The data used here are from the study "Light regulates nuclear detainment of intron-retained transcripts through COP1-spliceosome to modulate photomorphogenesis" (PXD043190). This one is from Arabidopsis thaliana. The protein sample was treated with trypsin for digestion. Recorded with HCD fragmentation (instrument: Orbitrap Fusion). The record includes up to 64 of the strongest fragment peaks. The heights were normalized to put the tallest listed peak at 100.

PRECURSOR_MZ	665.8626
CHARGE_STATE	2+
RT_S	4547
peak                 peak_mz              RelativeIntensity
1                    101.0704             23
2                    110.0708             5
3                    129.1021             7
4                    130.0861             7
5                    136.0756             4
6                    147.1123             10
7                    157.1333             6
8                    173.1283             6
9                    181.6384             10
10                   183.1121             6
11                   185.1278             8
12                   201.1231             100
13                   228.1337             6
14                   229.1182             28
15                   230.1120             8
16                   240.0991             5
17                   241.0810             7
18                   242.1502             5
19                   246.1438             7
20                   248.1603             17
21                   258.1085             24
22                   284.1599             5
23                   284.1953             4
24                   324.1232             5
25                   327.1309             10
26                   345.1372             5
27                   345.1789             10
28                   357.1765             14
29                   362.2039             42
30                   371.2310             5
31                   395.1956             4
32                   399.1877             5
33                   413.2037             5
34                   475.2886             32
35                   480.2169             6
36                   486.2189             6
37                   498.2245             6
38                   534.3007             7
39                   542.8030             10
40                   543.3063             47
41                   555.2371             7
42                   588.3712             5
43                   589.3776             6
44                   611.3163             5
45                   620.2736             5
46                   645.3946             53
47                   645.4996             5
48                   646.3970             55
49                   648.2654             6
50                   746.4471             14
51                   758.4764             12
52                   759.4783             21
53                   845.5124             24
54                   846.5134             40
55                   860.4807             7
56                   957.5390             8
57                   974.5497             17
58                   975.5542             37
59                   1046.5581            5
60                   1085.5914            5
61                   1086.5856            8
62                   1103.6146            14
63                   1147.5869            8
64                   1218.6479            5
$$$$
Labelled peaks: y1 147.1123; y2 248.1603; y3 362.2039; y4 475.2886; y5 588.3712; y6 645.3946; y7 758.4764; y8 845.5124; y9 974.5497; b2 229.1182; b3 357.1765; b4 486.2189; y1-H2O 129.1021; y1-NH3 130.0861; y3-NH3 345.1789; y7-NH3^2+ 371.2310; y10-NH3 1085.5914; y10-H2O^2+ 542.8030; b5-H2O 555.2371; a2 201.1231; int(IN) 228.1337; int(QE-CO) 230.1120; int(QE-H2O) 240.0991; int(IQ) 242.1502; int(QE) 258.1085; int(IGI) 284.1953; int(QES-H2O) 327.1309; int(QES) 345.1372; immonium Q 101.0704
Best candidate: DIQESIGIINTK
Confidence: high
Other possibilities: none close
Calculated mass: 1329.7140 Da | Precursor mass error: -2.5 ppm | Bond coverage: 10 of 11 | Neutral mass: 1329.711 Da | Order not shown by the fragments: D1-I2